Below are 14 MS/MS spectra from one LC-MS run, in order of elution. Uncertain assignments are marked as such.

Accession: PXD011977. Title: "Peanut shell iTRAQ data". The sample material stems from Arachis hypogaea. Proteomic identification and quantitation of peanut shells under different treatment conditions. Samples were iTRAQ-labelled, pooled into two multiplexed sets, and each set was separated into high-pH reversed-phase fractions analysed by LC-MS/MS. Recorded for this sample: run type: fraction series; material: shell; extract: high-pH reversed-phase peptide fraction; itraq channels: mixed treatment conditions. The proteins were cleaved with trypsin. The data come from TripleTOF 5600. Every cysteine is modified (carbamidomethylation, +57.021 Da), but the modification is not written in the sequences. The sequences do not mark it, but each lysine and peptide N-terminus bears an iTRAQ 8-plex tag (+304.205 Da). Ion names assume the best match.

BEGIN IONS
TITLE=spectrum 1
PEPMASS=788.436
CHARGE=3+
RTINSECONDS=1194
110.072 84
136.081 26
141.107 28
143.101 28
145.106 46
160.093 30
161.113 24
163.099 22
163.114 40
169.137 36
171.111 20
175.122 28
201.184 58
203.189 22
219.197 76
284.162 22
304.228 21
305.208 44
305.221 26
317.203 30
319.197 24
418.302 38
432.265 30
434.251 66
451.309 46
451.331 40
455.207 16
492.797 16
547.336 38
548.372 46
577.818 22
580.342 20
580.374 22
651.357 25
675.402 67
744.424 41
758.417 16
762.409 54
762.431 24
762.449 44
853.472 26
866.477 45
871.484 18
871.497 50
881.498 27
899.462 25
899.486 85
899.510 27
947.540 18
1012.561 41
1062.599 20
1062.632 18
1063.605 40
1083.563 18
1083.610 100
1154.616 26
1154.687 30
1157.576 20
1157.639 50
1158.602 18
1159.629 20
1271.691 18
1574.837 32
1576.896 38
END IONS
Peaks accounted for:
110.072	imm(H)
305.208	whole tag
434.251	b(1)
451.309	y(1)
547.336	b(2)
577.818	b(8)++
651.357	b(9)++
675.402	b(3)
744.424	b(4)-H2O
762.431	b(4)
866.477	y(5)
871.484	a(5)
899.486	b(5)
947.540	y(6)-H2O
1012.561	b(6)
1062.599	y(7)
1083.610	b(7)
1154.616	b(8)
Suggested sequence: ELQSHIAAFPVSAQEK
ID confidence: very high, 99%
Order taken from the database: P10-V11, S12-E15

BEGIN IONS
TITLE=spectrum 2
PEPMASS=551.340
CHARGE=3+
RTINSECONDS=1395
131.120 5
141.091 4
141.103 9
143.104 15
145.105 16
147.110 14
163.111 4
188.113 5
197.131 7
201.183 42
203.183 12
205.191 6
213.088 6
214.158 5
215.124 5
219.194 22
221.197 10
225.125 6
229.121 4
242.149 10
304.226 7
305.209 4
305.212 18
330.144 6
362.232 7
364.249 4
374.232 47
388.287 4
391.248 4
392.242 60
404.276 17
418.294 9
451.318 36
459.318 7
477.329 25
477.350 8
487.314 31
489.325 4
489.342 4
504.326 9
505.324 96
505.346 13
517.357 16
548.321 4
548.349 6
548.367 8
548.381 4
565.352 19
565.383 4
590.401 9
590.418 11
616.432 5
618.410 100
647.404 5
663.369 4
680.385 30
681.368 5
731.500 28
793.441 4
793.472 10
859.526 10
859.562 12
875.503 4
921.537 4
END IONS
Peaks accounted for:
242.149	internal LQ
305.212	whole tag
364.249	a(1)
392.242	b(1)
451.318	y(1)
477.329	a(2)
487.314	b(2)-H2O
505.324	b(2)
565.352	y(2)
590.418	a(3)
618.410	b(3)
663.369	y(3)-NH3
680.385	y(3)
731.500	b(4)
793.472	y(4)
859.562	b(5)
921.537	y(5)
Suggested sequence: SIILQIDNK
ID confidence: very high, 99%
Order taken from the database: none

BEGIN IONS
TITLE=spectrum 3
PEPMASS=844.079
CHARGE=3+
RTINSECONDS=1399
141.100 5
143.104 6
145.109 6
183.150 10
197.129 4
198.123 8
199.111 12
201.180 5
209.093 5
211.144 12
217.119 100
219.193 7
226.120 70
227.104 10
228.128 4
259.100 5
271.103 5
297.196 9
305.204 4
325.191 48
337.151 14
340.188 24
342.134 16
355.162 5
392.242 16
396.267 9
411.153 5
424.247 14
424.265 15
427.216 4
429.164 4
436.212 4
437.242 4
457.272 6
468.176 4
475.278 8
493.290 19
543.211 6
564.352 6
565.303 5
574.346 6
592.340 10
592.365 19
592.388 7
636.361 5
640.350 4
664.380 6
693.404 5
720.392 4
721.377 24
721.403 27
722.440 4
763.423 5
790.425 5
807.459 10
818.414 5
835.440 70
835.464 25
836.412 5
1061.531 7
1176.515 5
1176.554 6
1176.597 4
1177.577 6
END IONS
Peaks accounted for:
199.111	y(2)-H2O
217.119	y(2)
337.151	internal EPQ-H2O
355.162	internal EPQ
392.242	b(1)
427.216	internal SPLE
475.278	b(2)-H2O
493.290	b(2)
564.352	a(3)
574.346	b(3)-H2O
592.365	b(3)
640.350	y(6)
693.404	a(4)
721.403	b(4)
818.414	b(5)-NH3
835.440	b(5)
1061.531	b(7)
1176.554	b(8)
Suggested sequence: STVENPEDSGGSSPLEPQVVPT
ID confidence: high, 90%
Order taken from the database: P6-E7, S9-E16, P17-V20, P21-T22

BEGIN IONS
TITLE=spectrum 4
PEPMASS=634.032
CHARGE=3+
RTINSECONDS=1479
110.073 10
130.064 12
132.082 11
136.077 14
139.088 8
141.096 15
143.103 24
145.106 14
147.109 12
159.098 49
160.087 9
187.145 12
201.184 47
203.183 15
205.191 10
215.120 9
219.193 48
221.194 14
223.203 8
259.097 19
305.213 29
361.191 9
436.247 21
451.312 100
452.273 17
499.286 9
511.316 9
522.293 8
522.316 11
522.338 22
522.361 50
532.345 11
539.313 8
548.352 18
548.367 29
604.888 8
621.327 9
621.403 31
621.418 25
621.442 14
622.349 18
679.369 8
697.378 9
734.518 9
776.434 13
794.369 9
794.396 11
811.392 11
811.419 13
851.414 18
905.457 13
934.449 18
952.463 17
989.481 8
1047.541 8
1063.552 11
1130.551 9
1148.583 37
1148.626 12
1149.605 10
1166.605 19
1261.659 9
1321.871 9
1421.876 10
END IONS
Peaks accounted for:
436.247	b(1)
451.312	y(1)
621.418	y(3)
622.349	b(3)
679.369	b(4)
794.396	b(5)
851.414	b(6)
934.449	b(7)-H2O
952.463	b(7)
1047.541	b(8)-H2O
1148.583	b(9)-H2O
1166.605	b(9)
1261.659	b(10)-H2O
Suggested sequence: MSVGDGTLTIVAK
ID confidence: very high, 99%
Order taken from the database: S2-V3, L8-T9, V11-A12

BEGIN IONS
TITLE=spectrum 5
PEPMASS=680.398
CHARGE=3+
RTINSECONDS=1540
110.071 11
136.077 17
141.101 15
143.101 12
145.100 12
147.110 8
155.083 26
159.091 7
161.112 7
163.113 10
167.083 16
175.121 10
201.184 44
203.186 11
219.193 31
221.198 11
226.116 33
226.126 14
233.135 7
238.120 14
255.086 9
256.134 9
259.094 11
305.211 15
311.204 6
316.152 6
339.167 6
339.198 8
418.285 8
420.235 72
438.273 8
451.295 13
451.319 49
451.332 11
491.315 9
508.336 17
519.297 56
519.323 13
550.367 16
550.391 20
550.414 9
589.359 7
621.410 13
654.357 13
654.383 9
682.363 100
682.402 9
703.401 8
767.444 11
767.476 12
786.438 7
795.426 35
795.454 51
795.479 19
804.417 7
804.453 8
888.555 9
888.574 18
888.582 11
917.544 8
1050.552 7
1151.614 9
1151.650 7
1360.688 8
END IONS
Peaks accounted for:
305.211	whole tag
451.319	y(1)
491.315	y(2)-NH3
508.336	y(2)
589.359	b(3)
703.401	b(4)
786.438	b(5)-H2O
804.453	b(5)
917.544	b(6)
Suggested sequence: IGNNTIISDSVIGK
ID confidence: high, 90%
Order taken from the database: I1-N3, I7-I12

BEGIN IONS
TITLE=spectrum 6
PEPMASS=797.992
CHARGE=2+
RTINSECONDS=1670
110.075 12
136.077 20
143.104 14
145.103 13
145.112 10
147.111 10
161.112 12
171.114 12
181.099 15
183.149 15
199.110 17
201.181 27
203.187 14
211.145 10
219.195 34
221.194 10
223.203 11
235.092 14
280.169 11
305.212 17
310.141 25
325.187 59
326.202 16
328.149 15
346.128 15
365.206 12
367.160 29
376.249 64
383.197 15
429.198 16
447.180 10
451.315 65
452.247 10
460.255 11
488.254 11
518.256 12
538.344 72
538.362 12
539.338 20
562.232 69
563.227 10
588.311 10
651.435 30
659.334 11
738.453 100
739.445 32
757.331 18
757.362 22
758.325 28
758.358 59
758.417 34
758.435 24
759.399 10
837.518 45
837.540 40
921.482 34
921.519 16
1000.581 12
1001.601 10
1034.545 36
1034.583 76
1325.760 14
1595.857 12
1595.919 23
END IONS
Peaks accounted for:
305.212	whole tag
451.315	y(1)
Suggested sequence: TQLVLDAVK
ID confidence: very low, 35%
Next best: PLLTQSLSK, very low, 10%; TQLVIDAVK, very low, 10%; TQIVLDAVK, very low, 10%

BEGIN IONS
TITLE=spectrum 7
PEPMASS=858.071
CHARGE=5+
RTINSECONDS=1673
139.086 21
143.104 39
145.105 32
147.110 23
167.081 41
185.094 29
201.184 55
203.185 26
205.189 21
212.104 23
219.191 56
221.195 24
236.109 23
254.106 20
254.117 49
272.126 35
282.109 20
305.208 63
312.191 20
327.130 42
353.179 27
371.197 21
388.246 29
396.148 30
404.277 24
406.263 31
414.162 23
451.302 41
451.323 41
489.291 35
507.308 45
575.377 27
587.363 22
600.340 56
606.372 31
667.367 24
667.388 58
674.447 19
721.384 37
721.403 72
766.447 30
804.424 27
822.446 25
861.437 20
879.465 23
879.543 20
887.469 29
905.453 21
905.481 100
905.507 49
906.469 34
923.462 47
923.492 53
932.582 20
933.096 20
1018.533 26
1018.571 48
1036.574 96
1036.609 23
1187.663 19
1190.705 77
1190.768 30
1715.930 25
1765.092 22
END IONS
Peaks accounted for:
312.191	internal TLP
327.130	internal PND
406.263	b(1)
414.162	internal PNDS
489.291	b(2)-H2O
507.308	b(2)
575.377	internal AAK
606.372	b(3)
667.388	y(3)
674.447	internal VAAK
721.403	b(4)
766.447	y(4)
804.424	b(5)-H2O
822.446	b(5)
879.543	y(5)
905.481	b(6)-H2O
923.492	b(6)
932.582	y(12)++
1018.571	b(7)-H2O
1036.574	b(7)
1190.705	y(8)
1765.092	y(11)
Suggested sequence: TTVDTTLPSSVSTTTNPNDSVVAAKPTILVSEK
ID confidence: high, 90%
Order taken from the database: P8-V21, A23-K25, P26-I28, S31-K33

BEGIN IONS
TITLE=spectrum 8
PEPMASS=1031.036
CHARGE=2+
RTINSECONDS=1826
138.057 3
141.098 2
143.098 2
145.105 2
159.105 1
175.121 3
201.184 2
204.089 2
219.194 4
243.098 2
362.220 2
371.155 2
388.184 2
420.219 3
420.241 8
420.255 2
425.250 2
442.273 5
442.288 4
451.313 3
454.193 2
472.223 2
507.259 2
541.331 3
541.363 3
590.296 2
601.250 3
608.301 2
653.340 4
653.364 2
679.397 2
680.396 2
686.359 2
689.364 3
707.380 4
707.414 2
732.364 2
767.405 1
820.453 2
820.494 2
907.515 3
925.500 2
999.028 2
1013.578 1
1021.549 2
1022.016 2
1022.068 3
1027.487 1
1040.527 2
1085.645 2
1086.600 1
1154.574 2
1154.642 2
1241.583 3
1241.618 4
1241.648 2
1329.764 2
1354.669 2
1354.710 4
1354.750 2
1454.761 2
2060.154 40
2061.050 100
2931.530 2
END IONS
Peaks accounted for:
175.121	y(1)
420.241	b(1)
425.250	y(4)-NH3
442.273	y(4)
653.364	y(6)-NH3
679.397	a(4)
689.364	b(4)-H2O
707.380	b(4)
907.515	b(6)
925.500	y(8)-H2O
1021.549	b(8)
1154.574	y(11)
1241.618	y(12)
1354.710	y(13)
Suggested sequence: DSTVISGGPSWEVPLGR
ID confidence: high, 90%
Order taken from the database: S2-V4, P9-V13, P14-G16

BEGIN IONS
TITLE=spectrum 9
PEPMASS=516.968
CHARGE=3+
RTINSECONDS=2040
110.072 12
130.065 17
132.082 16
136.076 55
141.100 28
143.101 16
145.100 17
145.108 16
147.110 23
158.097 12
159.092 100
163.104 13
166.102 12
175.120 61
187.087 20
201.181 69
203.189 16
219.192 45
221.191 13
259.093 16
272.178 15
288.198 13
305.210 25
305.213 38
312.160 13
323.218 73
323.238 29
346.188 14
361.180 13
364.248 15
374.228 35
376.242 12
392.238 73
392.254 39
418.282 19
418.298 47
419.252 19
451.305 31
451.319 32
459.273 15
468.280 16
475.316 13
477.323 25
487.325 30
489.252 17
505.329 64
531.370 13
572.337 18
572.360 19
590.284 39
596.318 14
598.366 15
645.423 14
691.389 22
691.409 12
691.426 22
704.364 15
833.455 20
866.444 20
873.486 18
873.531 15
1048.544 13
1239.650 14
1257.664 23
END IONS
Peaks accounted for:
175.120	y(1)
305.213	whole tag
418.298	b(1)
459.273	y(4)
572.360	y(5)
645.423	b(3)
833.455	y(8)
Suggested sequence: ILNAGGFIQVGR
ID confidence: high, 90%
Order taken from the database: L2-N3, G5-F7, Q9-G11

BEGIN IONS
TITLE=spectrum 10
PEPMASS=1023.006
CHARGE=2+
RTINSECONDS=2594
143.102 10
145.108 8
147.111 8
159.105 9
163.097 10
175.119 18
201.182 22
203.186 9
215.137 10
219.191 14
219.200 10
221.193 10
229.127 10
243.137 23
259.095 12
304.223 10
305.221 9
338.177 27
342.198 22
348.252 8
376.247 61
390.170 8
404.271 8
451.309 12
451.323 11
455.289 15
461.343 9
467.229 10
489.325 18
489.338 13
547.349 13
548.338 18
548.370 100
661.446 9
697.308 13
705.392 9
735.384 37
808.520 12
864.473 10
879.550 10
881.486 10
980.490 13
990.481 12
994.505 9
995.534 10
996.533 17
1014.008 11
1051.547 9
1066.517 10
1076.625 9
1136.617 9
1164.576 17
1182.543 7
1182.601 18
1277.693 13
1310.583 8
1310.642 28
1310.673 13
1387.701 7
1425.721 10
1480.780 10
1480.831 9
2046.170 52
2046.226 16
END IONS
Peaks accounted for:
175.119	y(1)
338.177	y(2)
348.252	a(1)
376.247	b(1)
461.343	a(2)
467.229	y(3)
489.338	b(2)
697.308	y(5)
980.490	y(8)
994.505	b(6)
1014.008	precursor-H2O++
1051.547	y(9)
1164.576	y(10)-H2O
1182.601	y(10)
1277.693	b(9)
1310.642	y(11)
Suggested sequence: ALMDQMAVIATEEYR
ID confidence: very high, 99%
Order taken from the database: M3-D4, V8-I9, T11-E12

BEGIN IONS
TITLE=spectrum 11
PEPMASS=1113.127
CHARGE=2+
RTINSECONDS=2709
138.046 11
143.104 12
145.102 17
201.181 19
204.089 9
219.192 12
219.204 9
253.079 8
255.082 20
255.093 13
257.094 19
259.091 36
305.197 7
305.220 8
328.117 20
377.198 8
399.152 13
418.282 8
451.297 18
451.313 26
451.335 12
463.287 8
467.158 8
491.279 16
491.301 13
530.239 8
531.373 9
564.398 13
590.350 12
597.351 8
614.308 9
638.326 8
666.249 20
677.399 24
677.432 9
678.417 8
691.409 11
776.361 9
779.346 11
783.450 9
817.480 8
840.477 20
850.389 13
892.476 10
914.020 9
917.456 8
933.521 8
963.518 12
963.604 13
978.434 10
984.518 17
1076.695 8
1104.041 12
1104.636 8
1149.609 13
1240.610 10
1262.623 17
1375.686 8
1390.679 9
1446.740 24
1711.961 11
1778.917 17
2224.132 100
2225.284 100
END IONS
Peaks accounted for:
451.313	y(1)
463.287	a(1)
491.301	b(1)
564.398	y(2)
590.350	b(2)
691.409	b(3)
892.476	b(5)
963.518	b(6)
963.604	y(6)
1076.695	y(7)
1104.636	precursor-NH3++
1149.609	b(7)
2225.284	precursor
Suggested sequence: WVTSNAWIGQTLLK
ID confidence: high, 90%
Order taken from the database: S4-N5, G9-L12

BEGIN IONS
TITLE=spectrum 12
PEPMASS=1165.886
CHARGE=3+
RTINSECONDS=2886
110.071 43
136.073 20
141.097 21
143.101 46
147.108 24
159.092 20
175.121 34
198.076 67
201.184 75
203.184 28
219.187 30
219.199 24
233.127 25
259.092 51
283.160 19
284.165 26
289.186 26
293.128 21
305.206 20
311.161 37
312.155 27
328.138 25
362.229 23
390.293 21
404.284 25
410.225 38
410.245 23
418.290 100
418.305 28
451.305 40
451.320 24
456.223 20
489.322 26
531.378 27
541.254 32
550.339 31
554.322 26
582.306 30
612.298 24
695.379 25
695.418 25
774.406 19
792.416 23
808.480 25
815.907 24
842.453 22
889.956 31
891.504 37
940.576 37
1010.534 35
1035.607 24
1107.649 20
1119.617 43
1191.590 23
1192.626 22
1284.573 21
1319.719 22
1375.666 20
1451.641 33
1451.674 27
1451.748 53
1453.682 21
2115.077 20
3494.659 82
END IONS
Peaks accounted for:
110.071	imm(H)
159.092	imm(W)
175.121	y(1)
418.290	b(1)
550.339	y(4)
815.907	b(13)++
842.453	y(6)
891.504	b(6)
1119.617	b(8)
1191.590	y(8)
1451.674	y(10)
Suggested sequence: LAESSVLDTHSGEIDGEPYWYYEYLVR
ID confidence: high, 90%
Order taken from the database: A2-V6, L7-D8, T9-E13, I14-E17, P18-Y19, W20-Y21, Y22-E23, Y24-V26

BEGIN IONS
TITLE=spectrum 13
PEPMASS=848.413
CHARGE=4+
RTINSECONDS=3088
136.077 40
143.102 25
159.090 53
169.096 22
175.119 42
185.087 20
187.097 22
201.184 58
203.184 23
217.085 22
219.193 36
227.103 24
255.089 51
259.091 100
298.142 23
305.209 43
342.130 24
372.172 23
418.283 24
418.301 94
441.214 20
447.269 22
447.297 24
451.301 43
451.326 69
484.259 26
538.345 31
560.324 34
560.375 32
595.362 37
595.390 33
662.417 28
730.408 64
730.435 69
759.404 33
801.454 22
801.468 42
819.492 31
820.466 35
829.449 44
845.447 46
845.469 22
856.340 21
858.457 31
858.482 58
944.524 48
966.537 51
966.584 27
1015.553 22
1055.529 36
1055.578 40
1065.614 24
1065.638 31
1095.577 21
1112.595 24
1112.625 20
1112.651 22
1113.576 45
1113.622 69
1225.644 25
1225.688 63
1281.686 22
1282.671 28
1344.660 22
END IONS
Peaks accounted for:
136.077	imm(Y)
159.090	imm(W)
305.209	whole tag
342.130	internal PED
418.301	b(1)
451.326	y(1)
538.345	y(2)
595.362	y(3)
759.404	b(4)
858.482	b(5)
1055.578	y(7)
1344.660	b(10)
Suggested sequence: LPEDVWGGDAYAWDTLQNPESFGSK
ID confidence: high, 90%
Order taken from the database: P2-D4, W6-A10, Y11-N18, P19-F22

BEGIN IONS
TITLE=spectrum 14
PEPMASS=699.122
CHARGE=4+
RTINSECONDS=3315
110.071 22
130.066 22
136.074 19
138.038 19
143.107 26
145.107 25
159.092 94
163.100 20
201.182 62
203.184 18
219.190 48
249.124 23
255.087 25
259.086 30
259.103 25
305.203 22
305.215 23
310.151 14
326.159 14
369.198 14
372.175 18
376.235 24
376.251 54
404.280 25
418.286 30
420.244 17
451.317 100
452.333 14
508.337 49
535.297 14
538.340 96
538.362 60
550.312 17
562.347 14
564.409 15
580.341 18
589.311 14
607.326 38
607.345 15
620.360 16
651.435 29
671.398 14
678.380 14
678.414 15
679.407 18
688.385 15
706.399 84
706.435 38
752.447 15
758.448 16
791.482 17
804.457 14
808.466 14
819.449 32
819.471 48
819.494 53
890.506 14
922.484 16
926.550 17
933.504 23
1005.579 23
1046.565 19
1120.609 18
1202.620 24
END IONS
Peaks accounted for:
159.092	imm(W)
305.215	whole tag
372.175	internal EEL
376.251	b(1)
451.317	y(1)
538.340	y(2)
550.312	b(3)
607.326	b(4)
651.435	y(3)
688.385	b(5)-H2O
706.399	b(5)
819.494	b(6)
926.550	y(6)
1005.579	b(7)
Suggested sequence: ASSGVIWNTFEELESSTISK
ID confidence: very high, 99%
Order taken from the database: N8-E14, S15-T17